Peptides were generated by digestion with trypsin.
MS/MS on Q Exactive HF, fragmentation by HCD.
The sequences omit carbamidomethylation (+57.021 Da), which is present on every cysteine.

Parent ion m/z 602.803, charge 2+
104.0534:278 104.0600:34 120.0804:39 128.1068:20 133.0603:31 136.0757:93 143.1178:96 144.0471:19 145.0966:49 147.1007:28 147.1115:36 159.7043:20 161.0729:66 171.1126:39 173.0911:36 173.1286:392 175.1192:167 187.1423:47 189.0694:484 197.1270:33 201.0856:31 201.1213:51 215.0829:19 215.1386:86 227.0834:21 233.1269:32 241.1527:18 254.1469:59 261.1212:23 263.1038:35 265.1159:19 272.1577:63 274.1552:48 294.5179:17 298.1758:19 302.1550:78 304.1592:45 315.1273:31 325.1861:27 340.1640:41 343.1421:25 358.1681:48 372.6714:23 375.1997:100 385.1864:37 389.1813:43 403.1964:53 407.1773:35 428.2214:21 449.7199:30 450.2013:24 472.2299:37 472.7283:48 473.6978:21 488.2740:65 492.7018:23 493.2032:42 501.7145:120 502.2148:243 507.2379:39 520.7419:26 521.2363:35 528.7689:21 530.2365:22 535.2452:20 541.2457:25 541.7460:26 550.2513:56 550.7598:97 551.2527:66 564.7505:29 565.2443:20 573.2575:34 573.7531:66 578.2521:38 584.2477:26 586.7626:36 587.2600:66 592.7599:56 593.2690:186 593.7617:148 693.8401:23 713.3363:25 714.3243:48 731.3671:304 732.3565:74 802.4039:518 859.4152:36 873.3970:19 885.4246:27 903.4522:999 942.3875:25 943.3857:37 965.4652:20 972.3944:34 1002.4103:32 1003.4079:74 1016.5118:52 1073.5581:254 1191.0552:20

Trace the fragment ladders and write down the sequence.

For precursor m/z 602.803 and charge 2+: neutral mass 1203.591 Da.

y series | from C-terminus | start H2O + H+ (19.018):
y1 175.1192: +156.1014 = R
y2 304.1592: +129.0400 = E
y3 375.1997: +71.0405 = A
y? 731.3671: +356.1674 = residues not identified by this step
y? 802.4039: +71.0368 = A
y? 903.4522: +101.0483 = T
y? 1073.5581: +170.1059 = maybe A + V, or G + L/I; order not shown
Mass difference, last y ion to MH+: 131.04 = M

Reading from the N-terminal end, the b series starts at a proton (1.007):
b2 189.0694: +188.0621 = maybe G + M, or S + T; order not shown
b3 302.1550: +113.0856 = L/I
b4 403.1964: +101.0414 = T

Across the two ladders, b 189.0694 to the complement of y 1073.5581: 57.02 = G

Combined: MGLTA[gap 356.1674]AER. These steps give only the mass of each gap. I and L are not distinguished.

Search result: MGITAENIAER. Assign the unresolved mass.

- ENI: calculated 356.170, observed 356.1674
Total: 1203.592 Da calculated, 1203.591 Da from the precursor.

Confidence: 99%
Peak annotations:
- 104.0534: imm. M
- 143.1178: internal GI-28
- 145.0966: internal TA-28
- 161.0729: a2
- 171.1126: internal GI
- 173.0911: internal TA
- 175.1192: y1
- 187.1423: internal IT-28
- 189.0694: b2
- 197.1270: internal IT-18
- 201.0856: internal AE
- 215.1386: internal IT
- 272.1577: internal GIT
- 274.1552: a3
- 302.1550: b3
- 304.1592: y2
- 315.1273: internal AEN
- 358.1681: y3-17
- 375.1997: y3
- 385.1864: b4-18
- 403.1964: b4
- 528.7689: y10-17^2
- 731.3671: y6
- 802.4039: y7
- 903.4522: y8
- 1073.5581: y10